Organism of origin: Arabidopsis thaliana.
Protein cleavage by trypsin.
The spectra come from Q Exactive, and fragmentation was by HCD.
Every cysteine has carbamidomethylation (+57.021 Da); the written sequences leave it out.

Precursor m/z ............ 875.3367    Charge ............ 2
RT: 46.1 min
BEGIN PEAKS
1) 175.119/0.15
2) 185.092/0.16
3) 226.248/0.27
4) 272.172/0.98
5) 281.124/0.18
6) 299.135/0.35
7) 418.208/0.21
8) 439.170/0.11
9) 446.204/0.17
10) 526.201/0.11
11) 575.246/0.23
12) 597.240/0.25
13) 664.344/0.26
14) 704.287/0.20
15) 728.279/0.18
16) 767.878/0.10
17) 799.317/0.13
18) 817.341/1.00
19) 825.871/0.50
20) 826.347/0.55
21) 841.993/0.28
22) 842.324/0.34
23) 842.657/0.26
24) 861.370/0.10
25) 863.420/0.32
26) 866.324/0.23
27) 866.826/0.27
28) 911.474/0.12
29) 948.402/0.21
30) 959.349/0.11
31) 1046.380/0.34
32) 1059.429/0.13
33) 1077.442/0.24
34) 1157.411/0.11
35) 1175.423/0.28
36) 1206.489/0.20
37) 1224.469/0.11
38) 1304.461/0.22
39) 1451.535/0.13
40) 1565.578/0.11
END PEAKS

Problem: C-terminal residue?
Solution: It is arginine (R).

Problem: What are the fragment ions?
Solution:
175.119  y1
185.092  b2
272.172  y2
281.124  b3-H2O
299.135  b3
418.208  a4
439.170  y3
446.204  b4
526.201  y4
575.246  b5
597.240  y5
704.287  b6
728.279  y6
799.317  y7
826.347  p-H3PO4^2
861.370  y8-H3PO4
866.324  p-H2O^2
866.826  p-NH3^2
948.402  y9-H3PO4
959.349  y8
1046.380  y9
1077.442  y10-H3PO4
1157.411  y10-H2O
1175.423  y10
1206.489  y11-H3PO4
1224.469  b11
1304.461  y11
1451.535  y12
1565.578  y13

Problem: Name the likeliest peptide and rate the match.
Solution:
* PSNFEESCAMASS[Phospho]PR | 99%